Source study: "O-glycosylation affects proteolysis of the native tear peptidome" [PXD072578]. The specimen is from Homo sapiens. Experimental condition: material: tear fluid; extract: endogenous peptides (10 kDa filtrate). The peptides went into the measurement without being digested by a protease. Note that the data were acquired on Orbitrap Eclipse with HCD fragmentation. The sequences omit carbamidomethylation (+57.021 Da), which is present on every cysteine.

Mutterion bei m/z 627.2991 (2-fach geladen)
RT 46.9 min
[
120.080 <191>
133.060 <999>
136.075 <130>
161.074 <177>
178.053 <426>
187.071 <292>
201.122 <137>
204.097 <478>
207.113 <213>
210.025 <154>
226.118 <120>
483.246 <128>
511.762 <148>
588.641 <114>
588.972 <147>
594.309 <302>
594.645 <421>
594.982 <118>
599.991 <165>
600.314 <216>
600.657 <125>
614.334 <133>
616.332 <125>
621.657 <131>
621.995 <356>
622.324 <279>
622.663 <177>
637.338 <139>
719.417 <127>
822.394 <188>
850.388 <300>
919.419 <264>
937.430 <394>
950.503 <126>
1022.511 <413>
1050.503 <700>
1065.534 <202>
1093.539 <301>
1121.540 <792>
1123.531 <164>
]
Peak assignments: y1 (133.060), imm(Y) (136.075), a2 (161.074), y2-NH3 (187.071), internal IS (201.122), y2 (204.097), a8 (822.394), b8 (850.388), b9-H2O (919.419), b9 (937.430), y9 (950.503), a10 (1022.511), b10 (1050.503), y10 (1065.534), a11 (1093.539), b11 (1121.540)
Peptide call: GMDGYRGISLAN (secure, 99%)
Modified residues: none
Explained intensity: 56%
Bond coverage: 6 of 11
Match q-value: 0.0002
Protein's organism: Homo sapiens
Precursor neutral mass: 1252.584 Da
Residues the ladder does not order: G1-M2, G4-I8